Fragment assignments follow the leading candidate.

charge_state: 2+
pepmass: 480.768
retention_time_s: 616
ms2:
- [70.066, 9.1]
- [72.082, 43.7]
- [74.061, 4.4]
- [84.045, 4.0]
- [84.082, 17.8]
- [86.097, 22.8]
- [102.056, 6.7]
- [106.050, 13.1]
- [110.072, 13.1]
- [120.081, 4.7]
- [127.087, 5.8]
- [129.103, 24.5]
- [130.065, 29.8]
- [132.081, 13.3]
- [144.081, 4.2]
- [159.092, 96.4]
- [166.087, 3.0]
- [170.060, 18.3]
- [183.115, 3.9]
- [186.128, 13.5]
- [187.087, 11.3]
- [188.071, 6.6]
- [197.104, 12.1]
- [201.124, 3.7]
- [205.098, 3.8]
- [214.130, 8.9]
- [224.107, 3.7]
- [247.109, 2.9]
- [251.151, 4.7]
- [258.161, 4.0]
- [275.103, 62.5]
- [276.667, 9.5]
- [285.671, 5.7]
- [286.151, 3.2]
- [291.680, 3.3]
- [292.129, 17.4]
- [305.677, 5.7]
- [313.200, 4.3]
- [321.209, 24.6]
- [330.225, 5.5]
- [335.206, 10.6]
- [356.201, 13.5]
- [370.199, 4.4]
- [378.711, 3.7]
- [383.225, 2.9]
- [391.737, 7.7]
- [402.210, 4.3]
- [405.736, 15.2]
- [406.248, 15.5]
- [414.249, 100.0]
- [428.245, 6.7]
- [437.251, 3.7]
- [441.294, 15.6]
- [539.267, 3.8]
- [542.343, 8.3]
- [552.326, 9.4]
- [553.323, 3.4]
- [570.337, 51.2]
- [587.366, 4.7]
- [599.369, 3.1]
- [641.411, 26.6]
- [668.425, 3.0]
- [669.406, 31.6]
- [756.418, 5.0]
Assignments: 106.050 y1 +S, 292.129 y2 +W, 214.130 b2 +GR, 313.200 b3 +V, 441.294 b4 +K, 570.337 b5 +E, 285.671 b5++, 669.406 b6 +V, 335.206 b6++, 428.245 b7++ +W, 197.104 b2-NH3, 552.326 b5-H2O, 276.667 b5-H2O++, 542.343 a5, 641.411 a6, 72.082 V immonium, 84.045 E-H2O immonium, 84.082 K-NH3 immonium, 102.056 E immonium, 159.092 W immonium
Top hit: GRVKEVWS
Confidence in the match: high, 99%
Runners-up: none found
Mods: none
Elemental formula: C43H69N13O12
Theoretical neutral mass: 959.5189 Da
Explained intensity: 44%
Bonds covered: 6 of 7
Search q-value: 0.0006
Protein: Large ribosomal subunit protein uL4 (rplD, A0A0K2G9L7)
Precursor neutral mass: 959.521 Da
Order not fixed by the main ion series: G1-R2

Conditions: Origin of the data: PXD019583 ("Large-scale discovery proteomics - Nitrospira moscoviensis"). Sample: Nitrospira moscoviensis. Conditions of this sample: strain: M-1; genome: NZ_CP011801.1; material: cells; medium: NOB mineral salts medium with nitrite; setting: membrane bioreactor, steady state; extract: membrane protein fraction (DDM solubilised). Peptides were generated by digestion with chymotrypsin. Mass spectrometer: Q Exactive.